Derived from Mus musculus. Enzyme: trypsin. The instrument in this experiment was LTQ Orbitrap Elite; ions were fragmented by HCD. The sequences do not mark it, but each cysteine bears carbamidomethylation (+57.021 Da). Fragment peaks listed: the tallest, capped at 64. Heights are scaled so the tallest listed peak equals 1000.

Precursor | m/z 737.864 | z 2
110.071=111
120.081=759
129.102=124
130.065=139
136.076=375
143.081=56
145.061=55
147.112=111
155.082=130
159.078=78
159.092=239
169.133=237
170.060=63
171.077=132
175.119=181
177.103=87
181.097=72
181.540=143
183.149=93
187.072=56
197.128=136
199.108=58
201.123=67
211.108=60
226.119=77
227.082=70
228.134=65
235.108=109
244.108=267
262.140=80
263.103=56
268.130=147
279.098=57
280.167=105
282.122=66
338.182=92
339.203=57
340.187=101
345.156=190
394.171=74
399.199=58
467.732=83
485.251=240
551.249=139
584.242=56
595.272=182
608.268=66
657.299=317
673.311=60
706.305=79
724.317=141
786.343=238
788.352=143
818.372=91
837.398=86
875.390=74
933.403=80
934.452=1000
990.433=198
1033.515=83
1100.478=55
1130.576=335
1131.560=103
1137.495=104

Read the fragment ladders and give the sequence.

The precursor, m/z 737.864 with charge state 2+, has neutral mass 1473.713 Da.

y series read C-terminus first; origin at water plus a proton (19.018):
y1 147.112: +128.094 = K
y2 262.140: +115.028 = D
y? 595.272: +333.132 = tentatively F + W, or M(+15.99) + W, order unknown
y? 724.317: +129.045 = E
y? 837.398: +113.081 = L/I
y? 934.452: +97.054 = P
y? 1033.515: +99.063 = V
y? 1130.576: +97.061 = P
Interval from the last y ion to the full peptide (MH+): 344.14 = a gap (residues unknown)

From a start of one proton (1.007), the b ions read from the N-terminal end:
b2 244.108: +243.101 = tentatively D + Q, or E + N, or G + W, order unknown
b3 345.156: +101.048 = T

Reading, N- to C-terminus: [243.101 Da]TPVPLE[333.132 Da]DK (unresolved stretches are given as masses). Read L as L or I.

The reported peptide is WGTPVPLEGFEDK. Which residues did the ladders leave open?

The gap of 243.101 is WG, calculated 243.101.
The gap of 333.132 is GFE, calculated 333.132.
Total: 1473.714 Da calculated, 1473.713 Da from the precursor.

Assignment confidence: firm
Fragment ions: 120.081 is Imm-F, 129.102 is y1-H2O, 147.112 is y1, 159.092 is Imm-W, 244.108 is b2, 262.140 is y2, 340.187 is internal PLE, 345.156 is b3, 467.732 is y8(2+), 595.272 is y5, 706.305 is y6-H2O, 724.317 is y6, 837.398 is y7, 934.452 is y8, 1033.515 is y9, 1130.576 is y10